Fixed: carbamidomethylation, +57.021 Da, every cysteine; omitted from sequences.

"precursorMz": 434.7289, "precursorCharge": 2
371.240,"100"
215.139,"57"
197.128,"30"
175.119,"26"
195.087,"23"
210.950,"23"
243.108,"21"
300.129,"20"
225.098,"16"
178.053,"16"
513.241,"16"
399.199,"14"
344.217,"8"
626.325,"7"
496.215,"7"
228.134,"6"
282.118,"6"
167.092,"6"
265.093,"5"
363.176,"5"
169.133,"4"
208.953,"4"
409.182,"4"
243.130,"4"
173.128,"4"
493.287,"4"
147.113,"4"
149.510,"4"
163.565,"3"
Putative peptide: EIINVGHS
P(correct): 99%
Modified residues: none | Molecular formula: C37H61N11O13 | Precursor error: -2.1 ppm | Bond coverage: 5 of 7 | Taxon: Homo sapiens | Measured neutral mass: 867.443 Da | Order taken from the database: E1-I2, H7-S8
Assignments: 243.11 (y2), 300.13 (y3), 399.20 (y4), 513.24 (y5), 626.33 (y6), 243.13 (b2), 225.10 (y2-H2O), 282.12 (y3-H2O), 496.22 (y5-NH3), 215.14 (a2)

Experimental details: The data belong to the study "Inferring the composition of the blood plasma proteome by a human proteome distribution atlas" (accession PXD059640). Organism: Homo sapiens. Proteolysis: trypsin. The fragmentation method was HCD, and the measurements were made on Q Exactive.